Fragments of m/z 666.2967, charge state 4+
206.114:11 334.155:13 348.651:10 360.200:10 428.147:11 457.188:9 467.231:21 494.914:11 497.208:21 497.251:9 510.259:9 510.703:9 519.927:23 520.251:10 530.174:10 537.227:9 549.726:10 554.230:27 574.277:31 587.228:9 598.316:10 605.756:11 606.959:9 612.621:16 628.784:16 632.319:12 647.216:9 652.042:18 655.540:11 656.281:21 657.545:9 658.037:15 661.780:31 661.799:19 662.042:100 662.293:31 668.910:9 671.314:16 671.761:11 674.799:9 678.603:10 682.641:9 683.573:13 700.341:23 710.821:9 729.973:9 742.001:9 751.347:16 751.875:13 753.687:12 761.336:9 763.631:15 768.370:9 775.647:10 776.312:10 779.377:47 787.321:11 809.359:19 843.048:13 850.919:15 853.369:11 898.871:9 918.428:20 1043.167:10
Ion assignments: y15+++ at 467.231, b6 at 497.208, y17+++ at 519.927, b7 at 554.230, y18+++ at 574.277, y19+++ at 612.621, prec-H2O++++ at 661.799, prec-NH3++++ at 662.042, prec-NH3++++ isotope at 662.293, y15++ at 700.341, y17++ at 779.377, b26+++ at 787.321, y19++ at 918.428
Best hit: HTGSGGGTGDDYGTHNTRGGGGMTGAVGK
ID confidence: fairly confident
Other possibilities: -
Modifications: none; Chemical formula: C105H164N38O42S; Mass error: -0.3 ppm; Matched intensity: 39%; Bond coverage: 7 of 28; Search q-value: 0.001; From protein: Dehydrin DHN3 (DHN, A0A1S2Z0P8); Position in protein: 75-103; Protein's organism: Cicer arietinum; Precursor neutral mass: 2661.158 Da

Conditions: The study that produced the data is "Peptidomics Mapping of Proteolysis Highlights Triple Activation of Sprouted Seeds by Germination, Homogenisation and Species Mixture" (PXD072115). Instrument for these spectra: timsTOF Pro.